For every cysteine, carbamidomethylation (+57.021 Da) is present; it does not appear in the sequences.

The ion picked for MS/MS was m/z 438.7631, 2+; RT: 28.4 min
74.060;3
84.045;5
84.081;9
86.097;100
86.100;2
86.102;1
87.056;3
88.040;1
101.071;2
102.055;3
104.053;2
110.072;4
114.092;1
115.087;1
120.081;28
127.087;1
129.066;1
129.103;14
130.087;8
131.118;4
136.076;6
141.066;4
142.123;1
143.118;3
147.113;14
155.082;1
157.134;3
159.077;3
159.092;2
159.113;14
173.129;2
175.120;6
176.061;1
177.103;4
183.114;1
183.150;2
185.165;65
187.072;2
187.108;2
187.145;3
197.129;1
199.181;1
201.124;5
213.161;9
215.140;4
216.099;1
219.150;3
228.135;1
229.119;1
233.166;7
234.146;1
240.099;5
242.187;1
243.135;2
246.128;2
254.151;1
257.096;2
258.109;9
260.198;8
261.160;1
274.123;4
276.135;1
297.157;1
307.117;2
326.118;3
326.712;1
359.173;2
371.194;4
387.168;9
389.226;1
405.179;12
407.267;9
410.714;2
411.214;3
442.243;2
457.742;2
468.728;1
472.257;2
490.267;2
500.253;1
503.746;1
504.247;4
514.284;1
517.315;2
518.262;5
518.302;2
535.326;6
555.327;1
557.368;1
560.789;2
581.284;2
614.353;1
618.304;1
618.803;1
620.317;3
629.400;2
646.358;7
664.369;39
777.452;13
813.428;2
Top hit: VIEQFIK
Confidence in the match: 0.99
PTMs: none; Calculated mass: 875.5117 Da; Share of listed intensity explained: 72%; Bond coverage: 6 of 6; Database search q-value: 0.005; Measured neutral mass: 875.512 Da; Order not fixed by the main ion series: none
Fragment ions: immonium E-H2O = 84.045; immonium K-NH3 = 84.081; immonium L/I = 86.097; immonium Q = 101.071; immonium E = 102.055; immonium F = 120.081; y1-H2O = 129.103; y1-NH3 = 130.087; y1 = 147.113; a2 = 185.165; b2 = 213.161; int IE-CO = 215.140; int FI-CO = 233.166; int EQ-H2O = 240.099; y2-H2O = 242.187; int IE = 243.135; int EQ = 258.109; y2 = 260.198; int FI = 261.160; int QF = 276.135; int IEQ = 371.194; int EQF-H2O = 387.168; y6(2+) = 389.226; int EQF = 405.179; y3 = 407.267; y4-H2O = 517.315; int IEQF = 518.262; y4-NH3 = 518.302; y4 = 535.326; y5-H2O = 646.358; y5 = 664.369; y6 = 777.452

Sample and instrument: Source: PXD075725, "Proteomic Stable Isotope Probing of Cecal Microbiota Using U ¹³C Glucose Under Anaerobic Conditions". Proteomic stable isotope probing was used to identify active members of mouse cecal microbiota that assimilate carbon from glucose. Cecal microbiota were incubated anaerobically in deoxygenated M9 medium with 100% U-13C glucose, and proteins were analysed by metaproteomics to measure 13C incorporation. Recorded for this sample: organism: mouse cecal microbiota; treatment: 100% U-13C glucose labelling; medium: deoxygenated M9 medium with 0.3 g/L sodium thioglycolate; setting: anaerobic incubation. For digestion, trypsin was used. The spectra come from Orbitrap Fusion Lumos, and fragmentation was by HCD.